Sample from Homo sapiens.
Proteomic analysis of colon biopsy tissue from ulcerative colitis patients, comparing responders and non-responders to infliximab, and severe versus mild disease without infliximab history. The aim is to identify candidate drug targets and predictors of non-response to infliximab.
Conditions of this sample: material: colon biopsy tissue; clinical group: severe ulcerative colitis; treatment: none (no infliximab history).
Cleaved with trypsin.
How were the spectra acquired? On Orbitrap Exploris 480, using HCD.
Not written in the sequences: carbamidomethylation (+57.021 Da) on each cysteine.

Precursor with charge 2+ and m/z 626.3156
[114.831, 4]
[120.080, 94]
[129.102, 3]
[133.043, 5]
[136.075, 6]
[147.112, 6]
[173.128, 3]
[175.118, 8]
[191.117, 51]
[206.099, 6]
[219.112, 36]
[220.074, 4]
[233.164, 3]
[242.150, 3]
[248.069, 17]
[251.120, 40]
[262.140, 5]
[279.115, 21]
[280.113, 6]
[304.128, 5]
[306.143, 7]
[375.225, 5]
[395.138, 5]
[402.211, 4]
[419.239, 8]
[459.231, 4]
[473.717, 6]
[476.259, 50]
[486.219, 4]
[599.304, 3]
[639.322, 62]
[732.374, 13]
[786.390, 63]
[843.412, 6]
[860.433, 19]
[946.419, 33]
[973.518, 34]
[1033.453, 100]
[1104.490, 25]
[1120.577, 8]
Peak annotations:
y1 +K	147.112
y2 +D	262.140
y3 +I	375.225
y6 +DEI	732.374
y7 +Q	860.433
y8 +L	973.518
y9 +F	1120.577
b2 +MF	279.115
y1-H2O	129.102
y7-NH3	843.412
a2	251.120
int. LQDE	486.219
immonium F	120.080
Plausible peptides:
#1 MFLQDEIIDK (0.99)
Modified residues: none; Elemental formula: C56H90N12O18S; Theoretical neutral mass: 1250.6217 Da; Matched intensity: 33%; Taxon: Homo sapiens; Cleavage: one end was not made by the enzyme; Order not shown by the fragments: D5-I7